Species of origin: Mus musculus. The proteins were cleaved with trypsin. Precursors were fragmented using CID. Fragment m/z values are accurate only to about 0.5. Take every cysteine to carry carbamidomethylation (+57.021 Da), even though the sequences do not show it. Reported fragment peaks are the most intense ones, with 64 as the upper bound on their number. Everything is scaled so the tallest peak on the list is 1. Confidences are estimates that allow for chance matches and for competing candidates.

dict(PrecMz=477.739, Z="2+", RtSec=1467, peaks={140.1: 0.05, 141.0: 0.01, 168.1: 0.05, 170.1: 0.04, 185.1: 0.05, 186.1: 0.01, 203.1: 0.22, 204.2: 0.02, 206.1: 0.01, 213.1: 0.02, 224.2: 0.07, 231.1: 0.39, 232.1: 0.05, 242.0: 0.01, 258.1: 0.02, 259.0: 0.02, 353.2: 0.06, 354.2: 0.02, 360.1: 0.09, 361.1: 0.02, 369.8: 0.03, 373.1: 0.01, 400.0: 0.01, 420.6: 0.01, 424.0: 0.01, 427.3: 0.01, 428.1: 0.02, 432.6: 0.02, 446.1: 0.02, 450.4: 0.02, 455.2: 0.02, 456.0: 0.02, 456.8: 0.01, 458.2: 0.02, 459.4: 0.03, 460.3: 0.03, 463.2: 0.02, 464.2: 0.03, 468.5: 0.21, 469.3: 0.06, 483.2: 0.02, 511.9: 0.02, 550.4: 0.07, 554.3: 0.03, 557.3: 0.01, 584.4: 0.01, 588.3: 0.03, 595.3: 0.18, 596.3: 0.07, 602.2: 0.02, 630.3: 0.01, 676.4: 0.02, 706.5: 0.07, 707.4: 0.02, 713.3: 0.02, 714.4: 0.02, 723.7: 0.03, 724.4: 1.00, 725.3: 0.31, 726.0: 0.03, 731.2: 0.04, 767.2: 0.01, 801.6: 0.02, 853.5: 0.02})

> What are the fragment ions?
m/z 224.2: y2
m/z 353.2: y3
m/z 595.3: y5
m/z 724.4: y6
m/z 231.1: b2
m/z 360.1: b3
m/z 731.2: b6
m/z 464.2: y4-H2O
m/z 706.5: y6-H2O
m/z 213.1: b2-H2O
m/z 203.1: a2
m/z 468.5: p-H2O^2
m/z 361.1: b3 13C
m/z 596.3: y5 13C
m/z 707.4: y6-H2O 13C
m/z 725.3: y6 13C

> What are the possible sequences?
TEELEEAK[+6.0201] - firm

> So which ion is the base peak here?
mz=724.4; ion=y6; description=the last 6 residues (ELEEAK), charge 1+